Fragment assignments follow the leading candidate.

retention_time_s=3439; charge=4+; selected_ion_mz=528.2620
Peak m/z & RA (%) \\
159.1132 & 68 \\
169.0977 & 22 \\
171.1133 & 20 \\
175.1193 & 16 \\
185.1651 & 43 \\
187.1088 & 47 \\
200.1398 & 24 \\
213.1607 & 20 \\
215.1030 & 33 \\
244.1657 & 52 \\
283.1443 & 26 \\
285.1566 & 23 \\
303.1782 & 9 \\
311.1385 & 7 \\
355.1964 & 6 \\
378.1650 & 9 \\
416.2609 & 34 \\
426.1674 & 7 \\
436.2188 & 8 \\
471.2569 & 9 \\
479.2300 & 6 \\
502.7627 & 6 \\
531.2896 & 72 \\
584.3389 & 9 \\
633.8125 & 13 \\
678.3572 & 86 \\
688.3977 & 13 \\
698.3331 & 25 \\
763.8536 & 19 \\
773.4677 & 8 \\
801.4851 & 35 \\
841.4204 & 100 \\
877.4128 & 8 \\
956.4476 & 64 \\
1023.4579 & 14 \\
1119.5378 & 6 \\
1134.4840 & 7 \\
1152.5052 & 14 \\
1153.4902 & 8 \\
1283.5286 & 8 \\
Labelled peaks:
- 244.1657: y2 +PK
- 502.7627: y8^2
- 1119.5378: y9 +D
- 633.8125: y10^2 +F
- 698.3331: y11^2 +E
- 763.8536: y12^2 +M
- 877.4128: y14^2 +NI
- 187.1088: b2 +SV
- 471.2569: b5 +GIN
- 584.3389: b6 +I
- 355.1964: y3-H2O
- 169.0977: b2-H2O
- 159.1132: a2
- 285.1566: GIN internal
Peptide call: SVGINIMEFDEMSRKEPK (high, 99%)
Modified residues: none
Chemical formula: C90H148N24O30S2
Monoisotopic mass: 2109.0235 Da
Intensity explained: 31%
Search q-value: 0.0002
Source protein: Acyl-CoA synthetase (PF3D7_0731600, Q8I6Z1)
Residues: 261-278
Species: Plasmodium falciparum

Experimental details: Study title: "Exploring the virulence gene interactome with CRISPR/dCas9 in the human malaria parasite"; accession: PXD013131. The sample was taken from Plasmodium falciparum 3D7. Recorded for this sample: strain: 3D7. The sample was digested using trypsin. Acquisition details: instrument Q Exactive HF-X, fragmentation HCD.